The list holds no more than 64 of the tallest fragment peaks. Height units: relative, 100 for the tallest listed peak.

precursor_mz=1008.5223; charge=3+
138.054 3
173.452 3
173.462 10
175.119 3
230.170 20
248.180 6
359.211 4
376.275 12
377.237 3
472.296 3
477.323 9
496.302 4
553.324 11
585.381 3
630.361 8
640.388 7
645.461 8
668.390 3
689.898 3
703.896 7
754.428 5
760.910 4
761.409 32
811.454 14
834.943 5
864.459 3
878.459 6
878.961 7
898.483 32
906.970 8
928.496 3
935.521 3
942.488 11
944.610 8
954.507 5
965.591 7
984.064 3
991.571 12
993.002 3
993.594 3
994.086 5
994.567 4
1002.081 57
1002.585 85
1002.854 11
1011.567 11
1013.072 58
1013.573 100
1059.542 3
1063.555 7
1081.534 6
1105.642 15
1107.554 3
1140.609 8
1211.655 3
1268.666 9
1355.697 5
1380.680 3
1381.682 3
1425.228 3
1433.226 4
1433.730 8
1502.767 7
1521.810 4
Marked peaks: 230.17 -> tag ion, 376.28 -> y1, 377.24 -> b1, 477.32 -> y2, 496.30 -> b4(2+), 553.32 -> b5(2+), 630.36 -> b7(2+), 640.39 -> y3, 703.90 -> b8(2+), 754.43 -> y4, 761.41 -> b9(2+), 811.45 -> y5, 834.94 -> b10(2+), 878.46 -> b11(2+), 878.96 -> b11(2+) 13C, 898.48 -> y6, 906.97 -> b12(2+), 942.49 -> b13(2+), 1002.85 -> prec-NH3(3+), 1011.57 -> y7, 1063.56 -> b15(2+), 1105.64 -> b5, 1140.61 -> y8, 1211.66 -> y9, 1268.67 -> y10, 1355.70 -> y11, 1502.77 -> y12, 1521.81 -> b9
Call: [TMT6plex]-FQK[TMT6plex]ENPGFDFSGAEISGNYTK[TMT6plex], 0.90
Modifications: a TMT 6/10/11-plex tag on the N-terminus, a TMT 6/10/11-plex tag on K3 and a TMT 6/10/11-plex tag on K21
Chemical formula: C129[13C]12H210N29[15N]3O41
Calculated monoisotopic mass: 3022.5645 Da
Bond coverage: 17 of 20
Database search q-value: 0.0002
Neutral mass: 3022.545 Da

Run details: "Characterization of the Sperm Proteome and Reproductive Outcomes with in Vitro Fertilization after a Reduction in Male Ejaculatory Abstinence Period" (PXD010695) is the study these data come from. The sample material stems from Homo sapiens. Experimental condition: material: sperm from semen; clinical group: normal. Protein cleavage by trypsin. The mass spectrometer used was Orbitrap Fusion, with HCD as the fragmentation method.